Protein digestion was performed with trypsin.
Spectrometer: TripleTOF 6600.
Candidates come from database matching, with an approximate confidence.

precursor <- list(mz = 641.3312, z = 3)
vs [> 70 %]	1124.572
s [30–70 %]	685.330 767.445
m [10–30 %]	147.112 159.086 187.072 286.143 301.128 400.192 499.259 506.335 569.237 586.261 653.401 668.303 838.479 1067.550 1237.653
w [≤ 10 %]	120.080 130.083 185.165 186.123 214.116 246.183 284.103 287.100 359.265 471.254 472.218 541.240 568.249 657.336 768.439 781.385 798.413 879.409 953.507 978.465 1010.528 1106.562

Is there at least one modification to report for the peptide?
Modifications to report: none.

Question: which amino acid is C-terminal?
It is lysine (K).

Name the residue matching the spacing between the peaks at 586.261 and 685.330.
A difference of 99.069 is observed; it matches valine (V), residue mass 99.068.

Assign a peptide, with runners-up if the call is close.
{"ADVWNVIGGGDANFFLVK": "very strong"}

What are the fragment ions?
- 120.080: immonium F
- 147.112: y1
- 187.072: b2
- 246.183: y2
- 286.143: b3
- 287.100: internal-GGGD
- 301.128: internal-WN
- 359.265: y3
- 472.218: b4
- 506.335: y4
- 568.249: b5-18
- 569.237: b5-17
- 586.261: b5
- 653.401: y5
- 657.336: a6
- 668.303: b6-17
- 685.330: b6
- 767.445: y6
- 781.385: b7-17
- 798.413: b7
- 838.479: y7
- 953.507: y8
- 1010.528: y9
- 1067.550: y10
- 1106.562: y11-18
- 1124.572: y11
- 1237.653: y12